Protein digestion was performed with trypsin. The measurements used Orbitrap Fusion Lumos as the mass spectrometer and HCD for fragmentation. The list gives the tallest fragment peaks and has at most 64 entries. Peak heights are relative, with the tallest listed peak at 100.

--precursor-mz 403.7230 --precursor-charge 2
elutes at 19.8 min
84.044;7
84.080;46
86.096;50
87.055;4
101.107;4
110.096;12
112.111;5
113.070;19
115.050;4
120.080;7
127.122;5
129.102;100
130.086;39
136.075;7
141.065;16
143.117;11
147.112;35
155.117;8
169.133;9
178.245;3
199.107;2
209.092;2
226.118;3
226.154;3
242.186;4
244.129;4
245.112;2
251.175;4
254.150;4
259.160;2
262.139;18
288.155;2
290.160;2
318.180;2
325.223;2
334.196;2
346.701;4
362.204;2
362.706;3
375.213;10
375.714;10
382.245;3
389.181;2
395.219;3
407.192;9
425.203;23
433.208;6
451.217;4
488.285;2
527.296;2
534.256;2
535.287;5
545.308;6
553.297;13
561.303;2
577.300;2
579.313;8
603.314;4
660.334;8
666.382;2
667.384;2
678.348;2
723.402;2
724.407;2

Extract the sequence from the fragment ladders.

The precursor m/z of 403.7230 at charge 2+ translates to a neutral mass of 805.431 Da.

y series, C-terminal residue first, counted from water plus a proton (19.018):
y1 147.112: +128.094 = K
y2 262.139: +115.027 = D
y3 425.203: +163.064 = Y
y4 553.297: +128.094 = K
y5 666.382: +113.085 = L/I
y6 723.402: +57.020 = G
Step from the last y ion to MH+: 83.04 = G with the terminal +26.02

Here is the b series, read from the N-terminus and starting from a proton (1.007):
b1 84.044: +83.037 = G with the terminal +26.02
b2 141.065: +57.021 = G
b3 254.150: +113.085 = L/I
b4 382.245: +128.095 = K
b5 545.308: +163.063 = Y
b6 660.334: +115.026 = D
End of the b ladder to MH+ - H2O: 128.09 = K

The matching peptide is [+26.0157]-GGIKYDK; 805.433 Da is its calculated mass. Telling L from I takes more than these masses.

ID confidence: 0.90
Annotation:
84.044: b1
84.080: imm(K-NH3)
86.096: imm(L/I)
101.107: imm(K)
113.070: a2
129.102: y1-H2O
130.086: y1-NH3
136.075: imm(Y)
141.065: b2
147.112: y1
226.154: a3
242.186: internal IK
244.129: y2-H2O
245.112: y2-NH3
254.150: b3
262.139: y2
362.204: y6++
382.245: b4
407.192: y3-H2O
425.203: y3
527.296: b5-H2O
535.287: y4-H2O
545.308: b5
553.297: y4
660.334: b6
666.382: y5
723.402: y6